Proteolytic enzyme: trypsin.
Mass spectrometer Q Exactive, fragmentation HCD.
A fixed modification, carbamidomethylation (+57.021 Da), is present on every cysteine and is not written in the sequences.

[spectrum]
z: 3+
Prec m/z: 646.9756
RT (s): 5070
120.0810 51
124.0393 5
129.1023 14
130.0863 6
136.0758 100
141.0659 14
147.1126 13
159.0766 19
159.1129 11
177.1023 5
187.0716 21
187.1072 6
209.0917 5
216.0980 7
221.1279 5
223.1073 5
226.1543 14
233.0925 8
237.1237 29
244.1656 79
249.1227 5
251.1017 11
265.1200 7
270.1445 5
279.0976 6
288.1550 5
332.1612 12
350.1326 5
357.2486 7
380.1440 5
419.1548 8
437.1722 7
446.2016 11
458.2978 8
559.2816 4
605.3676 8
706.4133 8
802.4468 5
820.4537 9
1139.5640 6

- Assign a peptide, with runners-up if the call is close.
  GEYSVTYDGFNTFTIPK 0.99

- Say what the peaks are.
  136.0758 Y immonium; 244.1656 y(2); 120.0810 F immonium; 237.1237 int. TY-28; 187.0716 b(2); 159.0766 a(2); 129.1023 y(1)-18; 226.1543 y(2)-18; 147.1126 y(1); 159.1129 int. SV-28; 251.1017 int. YS; 820.4537 y(7); 233.0925 int. YS-18; 706.4133 y(6); 458.2978 y(4); 605.3676 y(5); 419.1548 b(4)-18; 357.2486 y(3); 437.1722 b(4); 265.1200 int. TY; 216.0980 int. NT; 187.1072 int. SV; 279.0976 int. YD; 130.0863 y(1)-17; 1139.5640 y(10); 270.1445 int. SVT-18; 223.1073 int. YS-28; 350.1326 b(3); 249.1227 int. TF; 802.4468 y(7)-18; 221.1279 int. TF-28; 288.1550 int. SVT; 380.1440 int. EYS

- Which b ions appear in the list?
  b2, b3 and b4.

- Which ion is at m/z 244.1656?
  m/z 244.1656 is labelled y(2), which refers to the last 2 residues (PK), charge 1+.